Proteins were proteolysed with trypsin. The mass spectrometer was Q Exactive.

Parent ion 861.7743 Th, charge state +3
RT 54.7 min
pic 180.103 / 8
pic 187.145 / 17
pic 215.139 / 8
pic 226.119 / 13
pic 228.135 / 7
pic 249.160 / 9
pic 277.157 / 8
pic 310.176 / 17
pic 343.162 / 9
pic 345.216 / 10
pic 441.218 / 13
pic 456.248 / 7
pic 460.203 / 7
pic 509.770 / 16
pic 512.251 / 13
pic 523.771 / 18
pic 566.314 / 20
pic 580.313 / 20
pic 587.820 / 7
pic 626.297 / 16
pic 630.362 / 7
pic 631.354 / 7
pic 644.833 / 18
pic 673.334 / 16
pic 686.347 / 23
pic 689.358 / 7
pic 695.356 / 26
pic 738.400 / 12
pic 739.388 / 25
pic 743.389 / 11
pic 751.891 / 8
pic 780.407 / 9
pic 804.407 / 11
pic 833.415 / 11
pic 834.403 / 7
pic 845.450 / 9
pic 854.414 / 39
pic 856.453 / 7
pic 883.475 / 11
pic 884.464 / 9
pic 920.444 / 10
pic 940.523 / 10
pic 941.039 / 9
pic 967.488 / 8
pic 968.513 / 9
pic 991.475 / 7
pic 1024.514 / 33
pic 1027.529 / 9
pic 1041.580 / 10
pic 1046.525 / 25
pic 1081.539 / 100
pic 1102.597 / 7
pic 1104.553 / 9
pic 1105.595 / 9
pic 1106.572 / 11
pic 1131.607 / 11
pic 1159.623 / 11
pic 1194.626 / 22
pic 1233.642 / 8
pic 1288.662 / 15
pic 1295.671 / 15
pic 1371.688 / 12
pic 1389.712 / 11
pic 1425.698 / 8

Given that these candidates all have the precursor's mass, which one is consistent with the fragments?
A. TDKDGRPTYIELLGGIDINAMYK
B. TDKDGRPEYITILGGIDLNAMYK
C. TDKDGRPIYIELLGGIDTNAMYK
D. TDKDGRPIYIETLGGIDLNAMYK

D. Matched fragment ions of the b and y series: 16 for A, 16 for B, 14 for C and 24 for D.

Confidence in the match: firm
Interpreted peaks: 1081.54 (y10), 854.41 (y7), 1024.51 (y9), 695.36 (b12++), 739.39 (y6), 1046.53 (b9), 686.35 (b12-H2O++), 1194.63 (y11), 580.31 (b10++), 523.77 (b9++), 644.83 (b11++), 187.15 (int(TL-CO)), 310.18 (y2), 673.33 (b6), 626.30 (y5), 1288.66 (b11), 1295.67 (y12), 441.22 (y3), 512.25 (y4), 1371.69 (b12-H2O), 883.48 (b8), 743.39 (b13-NH3++), 1159.62 (b10), 1389.71 (b12), 1027.53 (b19-H2O++), 780.41 (b14++), 343.16 (int(DLN)), 249.16 (int(IY-CO)), 751.89 (b13++), 215.14 (int(TL)), 277.16 (int(IY)), 967.49 (y8), 456.25 (int(IDLN)), 228.14 (int(LN)), 460.20 (b4), 856.45 (b16-H2O++)